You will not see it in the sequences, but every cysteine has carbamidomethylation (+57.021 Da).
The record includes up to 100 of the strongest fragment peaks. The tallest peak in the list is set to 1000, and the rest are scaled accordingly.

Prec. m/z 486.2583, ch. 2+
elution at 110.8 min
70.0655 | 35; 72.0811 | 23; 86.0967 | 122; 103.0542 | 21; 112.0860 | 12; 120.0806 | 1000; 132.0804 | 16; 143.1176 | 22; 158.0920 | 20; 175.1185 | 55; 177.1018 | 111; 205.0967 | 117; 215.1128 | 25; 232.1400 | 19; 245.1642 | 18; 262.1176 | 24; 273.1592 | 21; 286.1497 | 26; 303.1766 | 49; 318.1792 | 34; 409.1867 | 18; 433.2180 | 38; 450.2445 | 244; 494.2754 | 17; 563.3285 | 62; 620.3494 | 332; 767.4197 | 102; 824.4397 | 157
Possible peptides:
1) FGFGIFAGR, probability 0.99
Formula: C48H66N12O10
Error: -0.5 ppm
Backbone bonds with an ion: 8 of 8
Labelled peaks: Imm-L/I (86.0967), Imm-R-NH3 (112.0860), Imm-F (120.0806), y1-NH3 (158.0920), y1 (175.1185), a2 (177.1018), b2 (205.0967), y2-NH3 (215.1128), y2 (232.1400), int GFG (262.1176), y3-NH3 (286.1497), y3 (303.1766), int FGI (318.1792), b4 (409.1867), y4-NH3 (433.2180), y4 (450.2445), y5 (563.3285), y6 (620.3494), y7 (767.4197), y8 (824.4397)

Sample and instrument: Species sampled: Mytilus edulis. Enzyme: trypsin. The experiment used Q Exactive as its mass spectrometer.